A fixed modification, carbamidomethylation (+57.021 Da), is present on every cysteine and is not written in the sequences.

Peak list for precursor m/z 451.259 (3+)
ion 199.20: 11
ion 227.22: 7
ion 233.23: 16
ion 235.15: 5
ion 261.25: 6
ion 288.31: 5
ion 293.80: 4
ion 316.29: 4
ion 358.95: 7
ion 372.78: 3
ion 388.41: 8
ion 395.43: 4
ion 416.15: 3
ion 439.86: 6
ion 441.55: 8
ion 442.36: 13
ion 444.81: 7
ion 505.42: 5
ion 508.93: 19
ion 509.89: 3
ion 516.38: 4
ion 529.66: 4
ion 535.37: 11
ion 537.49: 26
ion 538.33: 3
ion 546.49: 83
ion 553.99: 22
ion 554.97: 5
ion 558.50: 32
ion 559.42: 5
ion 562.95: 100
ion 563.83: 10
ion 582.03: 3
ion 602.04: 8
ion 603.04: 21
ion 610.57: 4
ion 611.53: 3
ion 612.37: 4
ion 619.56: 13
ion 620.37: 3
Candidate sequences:
1. FIEKGELFLQK: strong
Chemical formula: C65H102N14O17 | Calculated mass: 1350.7547 Da | Explained intensity: 35% | Neutral mass: 1350.755 Da | Stretches of unproven order: E3-G5, E6-L7, L9-K11
Ions assigned: 233.23: a2+; 261.25: b2+; 288.31: b5++; 388.41: y3+; 535.37: y4+; 537.49: y9-H2O++; 546.49: y9++; 603.04: y10++

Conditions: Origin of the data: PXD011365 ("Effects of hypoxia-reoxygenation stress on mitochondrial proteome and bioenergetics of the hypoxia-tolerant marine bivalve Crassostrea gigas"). Species: Magallana gigas. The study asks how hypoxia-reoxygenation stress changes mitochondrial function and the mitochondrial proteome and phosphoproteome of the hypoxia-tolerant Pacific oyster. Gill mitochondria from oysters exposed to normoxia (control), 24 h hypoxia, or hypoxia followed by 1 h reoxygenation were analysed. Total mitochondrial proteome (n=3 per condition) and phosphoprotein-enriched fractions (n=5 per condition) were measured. Conditions of this sample: material: gill mitochondria; extract: phosphoprotein-enriched mitochondrial proteins. The protein sample was treated with trypsin for digestion. Fragments were measured at unit resolution, so match them within 0.5 m/z.